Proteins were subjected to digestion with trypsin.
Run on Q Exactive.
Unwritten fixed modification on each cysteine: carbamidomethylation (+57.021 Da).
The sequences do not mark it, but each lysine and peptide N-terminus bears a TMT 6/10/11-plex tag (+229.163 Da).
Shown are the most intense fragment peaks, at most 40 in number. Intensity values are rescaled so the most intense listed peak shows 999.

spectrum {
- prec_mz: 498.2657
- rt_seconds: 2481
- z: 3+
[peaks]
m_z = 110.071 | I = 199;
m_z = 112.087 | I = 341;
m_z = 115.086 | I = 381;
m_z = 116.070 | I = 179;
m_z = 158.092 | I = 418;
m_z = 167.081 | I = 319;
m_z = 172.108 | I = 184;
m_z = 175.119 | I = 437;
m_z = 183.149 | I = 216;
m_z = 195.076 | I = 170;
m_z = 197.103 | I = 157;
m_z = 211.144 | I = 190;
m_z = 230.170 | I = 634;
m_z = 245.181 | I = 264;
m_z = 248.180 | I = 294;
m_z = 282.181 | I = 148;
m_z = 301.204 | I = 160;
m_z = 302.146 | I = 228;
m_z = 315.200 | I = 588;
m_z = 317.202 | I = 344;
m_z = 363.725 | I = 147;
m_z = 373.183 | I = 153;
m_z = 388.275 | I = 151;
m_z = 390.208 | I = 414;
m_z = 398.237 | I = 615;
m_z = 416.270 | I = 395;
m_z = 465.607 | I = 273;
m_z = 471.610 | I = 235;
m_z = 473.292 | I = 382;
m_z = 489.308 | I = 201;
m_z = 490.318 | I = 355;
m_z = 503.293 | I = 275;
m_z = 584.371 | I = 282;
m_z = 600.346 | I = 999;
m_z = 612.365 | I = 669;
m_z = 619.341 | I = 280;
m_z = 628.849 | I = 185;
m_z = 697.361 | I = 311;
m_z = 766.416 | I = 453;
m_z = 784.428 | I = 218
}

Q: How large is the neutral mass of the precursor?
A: 1491.775 Da, calculated as (m/z − 1.00728) × 3.

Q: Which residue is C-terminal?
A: Arginine [R].

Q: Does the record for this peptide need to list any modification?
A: Yes. The peptide carries the following: phosphorylation on S6.

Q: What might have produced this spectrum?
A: SVGRPS(ph)PLASGR, probability 99%

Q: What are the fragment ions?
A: 175.119 y1; 390.208 y4; 503.293 y5; 600.346 y6; 317.202 b1; 416.270 b2; 473.292 b3; 315.200 b4²⁺; 363.725 b5²⁺; 158.092 y1-NH3; 302.146 y3-NH3; 373.183 y4-NH3; 766.416 y8-H3PO4; 612.365 b4-NH3; 398.237 b6-H3PO4²⁺; 388.275 a2; 465.607 p-H3PO4³⁺; 183.149 int. PL-CO; 211.144 int. PL; 282.181 int. PLA; 112.087 R-NH3 immonium; 230.170 cleaved tag

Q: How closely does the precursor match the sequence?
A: The calculated value is m/z 498.2660, and the resulting error is -0.6 ppm.